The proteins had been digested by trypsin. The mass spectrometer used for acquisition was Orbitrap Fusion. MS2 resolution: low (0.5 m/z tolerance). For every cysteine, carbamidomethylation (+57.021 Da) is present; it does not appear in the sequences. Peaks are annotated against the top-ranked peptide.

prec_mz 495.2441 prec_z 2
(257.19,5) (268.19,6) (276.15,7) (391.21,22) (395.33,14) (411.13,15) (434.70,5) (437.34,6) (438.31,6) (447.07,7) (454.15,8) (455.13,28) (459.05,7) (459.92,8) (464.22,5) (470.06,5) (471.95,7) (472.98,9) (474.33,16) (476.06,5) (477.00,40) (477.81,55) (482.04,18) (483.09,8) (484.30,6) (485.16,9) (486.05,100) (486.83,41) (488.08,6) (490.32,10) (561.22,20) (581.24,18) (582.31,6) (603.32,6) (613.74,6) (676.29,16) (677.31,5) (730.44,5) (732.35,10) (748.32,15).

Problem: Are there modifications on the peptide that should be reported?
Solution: No.

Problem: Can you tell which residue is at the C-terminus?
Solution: That is lysine (K).

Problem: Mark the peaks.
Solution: {"276.15": "y(2) +EK", "391.21": "y(3) +D", "490.32": "y(4) +V", "561.22": "y(5) +A", "676.29": "y(6) +D", "395.33": "y(7)^2+ +L", "411.13": "b(4)-H2O", "581.24": "b(6)-H2O", "486.05": "prec-H2O^2+", "582.31": "b(6)-H2O 13C", "677.31": "y(6) 13C"}

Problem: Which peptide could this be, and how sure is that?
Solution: EALDAVDEK [confident]

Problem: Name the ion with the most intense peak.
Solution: m/z 486.05 is identified as prec-H2O^2+, representing the whole peptide after loss of water.

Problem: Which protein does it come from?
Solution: Peptidase U32 collagenase domain-containing protein (B2M23_10225, A0AAC9W3H3), residues 260 to 268 (shared; other genes: 1).

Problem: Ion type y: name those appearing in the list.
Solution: y2, y3, y4, y5, y6 and y7.

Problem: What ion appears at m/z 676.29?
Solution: The peak at m/z 676.29 is assigned to y(6), which represents the last 6 residues (DAVDEK), charge 1+.